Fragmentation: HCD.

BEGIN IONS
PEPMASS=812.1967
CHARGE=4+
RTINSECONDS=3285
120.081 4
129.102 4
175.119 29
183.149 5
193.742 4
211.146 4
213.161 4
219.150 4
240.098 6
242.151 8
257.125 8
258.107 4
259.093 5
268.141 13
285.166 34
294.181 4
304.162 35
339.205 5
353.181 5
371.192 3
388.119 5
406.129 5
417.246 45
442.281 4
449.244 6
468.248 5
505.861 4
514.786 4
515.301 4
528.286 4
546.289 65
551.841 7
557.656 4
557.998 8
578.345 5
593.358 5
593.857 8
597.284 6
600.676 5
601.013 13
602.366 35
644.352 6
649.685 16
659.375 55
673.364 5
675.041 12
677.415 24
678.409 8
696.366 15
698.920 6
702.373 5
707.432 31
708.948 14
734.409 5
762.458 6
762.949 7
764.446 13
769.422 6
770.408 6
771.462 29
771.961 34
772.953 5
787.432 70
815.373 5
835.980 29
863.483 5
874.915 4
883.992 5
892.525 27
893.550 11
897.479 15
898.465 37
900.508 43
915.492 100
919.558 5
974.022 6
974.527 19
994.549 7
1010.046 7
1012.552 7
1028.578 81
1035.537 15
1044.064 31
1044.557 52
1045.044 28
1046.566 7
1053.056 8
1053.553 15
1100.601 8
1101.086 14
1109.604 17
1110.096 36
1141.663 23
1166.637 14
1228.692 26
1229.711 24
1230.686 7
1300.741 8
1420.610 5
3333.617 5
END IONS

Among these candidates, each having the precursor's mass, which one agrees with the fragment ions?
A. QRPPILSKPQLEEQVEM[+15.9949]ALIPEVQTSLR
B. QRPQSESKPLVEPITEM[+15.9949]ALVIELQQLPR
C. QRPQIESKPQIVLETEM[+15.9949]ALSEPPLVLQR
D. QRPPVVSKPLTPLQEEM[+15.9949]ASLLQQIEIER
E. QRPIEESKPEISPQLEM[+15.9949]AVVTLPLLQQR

D

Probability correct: 0.99
Assignments:
175.119 y1
304.162 y2
417.246 y3
546.289 y4
659.375 y5
787.432 y6
915.492 y7
1028.578 y8
514.786 y8++
1141.663 y9
1228.692 y10
285.166 b2
578.345 b5
677.415 b6
339.205 b6++
764.446 b7
892.525 b8
551.841 b10++
602.366 b11++
707.432 b13++
771.462 b14++
835.980 b15++
557.656 b15+++
900.508 b16++
600.676 b16+++
974.022 b17++
649.685 b17+++
673.364 b18+++
1053.056 b19++
702.373 b19+++
1109.604 b20++
528.286 y4-H2O
769.422 y6-H2O
770.408 y6-NH3
897.479 y7-H2O
898.465 y7-NH3
449.244 y7-H2O++
268.141 b2-NH3
593.358 b11-H2O++
593.857 b11-NH3++
698.920 b13-NH3++
762.458 b14-H2O++
762.949 b14-NH3++
1044.064 b19-H2O++
1044.557 b19-NH3++
1100.601 b20-H2O++
1101.086 b20-NH3++
183.149 int PL-CO
211.146 int PL
240.098 int QE-H2O
242.151 int LQ
257.125 int QQ
258.107 int QE
259.093 int EE
294.181 int PPV
353.181 int LQE-H2O
371.192 int LQE
388.119 int EEM[+15.9949]-H2O
406.129 int EEM[+15.9949]
468.248 int PLQE
597.284 int PLQEE
771.961 b14++ isotope
1053.553 b19++ isotope
1110.096 b20++ isotope